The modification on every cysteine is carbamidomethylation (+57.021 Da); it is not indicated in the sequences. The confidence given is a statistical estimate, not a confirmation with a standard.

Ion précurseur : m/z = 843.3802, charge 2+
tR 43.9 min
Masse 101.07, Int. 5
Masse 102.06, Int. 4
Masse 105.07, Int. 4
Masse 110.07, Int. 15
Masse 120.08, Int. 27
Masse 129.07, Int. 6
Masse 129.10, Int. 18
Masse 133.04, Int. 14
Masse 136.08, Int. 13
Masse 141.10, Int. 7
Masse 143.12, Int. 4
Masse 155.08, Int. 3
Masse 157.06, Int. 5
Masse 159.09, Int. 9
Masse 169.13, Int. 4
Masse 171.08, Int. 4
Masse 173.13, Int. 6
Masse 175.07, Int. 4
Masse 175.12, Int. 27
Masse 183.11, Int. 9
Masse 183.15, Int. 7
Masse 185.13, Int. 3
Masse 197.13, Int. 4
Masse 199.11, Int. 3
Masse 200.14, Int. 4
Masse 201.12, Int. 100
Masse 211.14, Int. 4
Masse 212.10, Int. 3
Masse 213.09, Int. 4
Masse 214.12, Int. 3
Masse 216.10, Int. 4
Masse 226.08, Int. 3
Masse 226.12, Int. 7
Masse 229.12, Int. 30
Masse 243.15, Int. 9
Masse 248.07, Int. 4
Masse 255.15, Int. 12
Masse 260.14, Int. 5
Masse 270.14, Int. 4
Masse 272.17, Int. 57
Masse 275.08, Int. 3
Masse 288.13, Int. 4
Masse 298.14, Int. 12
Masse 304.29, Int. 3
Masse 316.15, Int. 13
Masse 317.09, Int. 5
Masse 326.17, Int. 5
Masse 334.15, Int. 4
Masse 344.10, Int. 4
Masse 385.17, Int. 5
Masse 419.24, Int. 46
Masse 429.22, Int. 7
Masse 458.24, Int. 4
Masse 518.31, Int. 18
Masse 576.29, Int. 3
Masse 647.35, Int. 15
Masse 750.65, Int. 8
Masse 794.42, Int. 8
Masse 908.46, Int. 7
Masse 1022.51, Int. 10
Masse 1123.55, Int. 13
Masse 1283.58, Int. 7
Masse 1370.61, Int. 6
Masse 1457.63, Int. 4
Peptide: DLSSCTNNFEVFPR [99%]
Modified residues: only the fixed ones; Monoisotopic mass: 1684.7515 Da; Matched intensity: 66%; Bonds covered: 12 of 13; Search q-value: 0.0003; Neutral mass: 1684.746 Da; Order not shown by the fragments: D1-L2
Peaks accounted for:
Masse 101.07, Int. 5 unassigned
Masse 102.06, Int. 4 imm E
Masse 105.07, Int. 4 unassigned
Masse 110.07, Int. 15 unassigned
Masse 120.08, Int. 27 imm F
Masse 129.07, Int. 6 unassigned
Masse 129.10, Int. 18 unassigned
Masse 133.04, Int. 14 imm C(cam)
Masse 136.08, Int. 13 unassigned
Masse 141.10, Int. 7 unassigned
Masse 143.12, Int. 4 unassigned
Masse 155.08, Int. 3 unassigned
Masse 157.06, Int. 5 SS-H2O internal
Masse 159.09, Int. 9 unassigned
Masse 169.13, Int. 4 unassigned
Masse 171.08, Int. 4 unassigned
Masse 173.13, Int. 6 unassigned
Masse 175.07, Int. 4 SS internal
Masse 175.12, Int. 27 y1
Masse 183.11, Int. 9 unassigned
Masse 183.15, Int. 7 unassigned
Masse 185.13, Int. 3 unassigned
Masse 197.13, Int. 4 unassigned
Masse 199.11, Int. 3 unassigned
Masse 200.14, Int. 4 unassigned
Masse 201.12, Int. 100 a2
Masse 211.14, Int. 4 unassigned
Masse 212.10, Int. 3 unassigned
Masse 213.09, Int. 4 unassigned
Masse 214.12, Int. 3 unassigned
Masse 216.10, Int. 4 TN internal
Masse 226.08, Int. 3 unassigned
Masse 226.12, Int. 7 unassigned
Masse 229.12, Int. 30 b2
Masse 243.15, Int. 9 unassigned
Masse 248.07, Int. 4 SC internal
Masse 255.15, Int. 12 y2-NH3
Masse 260.14, Int. 5 unassigned
Masse 270.14, Int. 4 unassigned
Masse 272.17, Int. 57 y2
Masse 275.08, Int. 3 unassigned
Masse 288.13, Int. 4 unassigned
Masse 298.14, Int. 12 b3-H2O
Masse 304.29, Int. 3 unassigned
Masse 316.15, Int. 13 b3
Masse 317.09, Int. 5 unassigned
Masse 326.17, Int. 5 unassigned
Masse 334.15, Int. 4 unassigned
Masse 344.10, Int. 4 unassigned
Masse 385.17, Int. 5 b4-H2O
Masse 419.24, Int. 46 y3
Masse 429.22, Int. 7 unassigned
Masse 458.24, Int. 4 unassigned
Masse 518.31, Int. 18 y4
Masse 576.29, Int. 3 unassigned
Masse 647.35, Int. 15 y5
Masse 750.65, Int. 8 unassigned
Masse 794.42, Int. 8 y6
Masse 908.46, Int. 7 y7
Masse 1022.51, Int. 10 y8
Masse 1123.55, Int. 13 y9
Masse 1283.58, Int. 7 y10
Masse 1370.61, Int. 6 y11
Masse 1457.63, Int. 4 unassigned

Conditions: Species sampled: Macrostomum lignano. Sample conditions: strain: DV1. The proteins were cleaved with trypsin. Spectra were acquired by HCD fragmentation; the instrument was Q Exactive.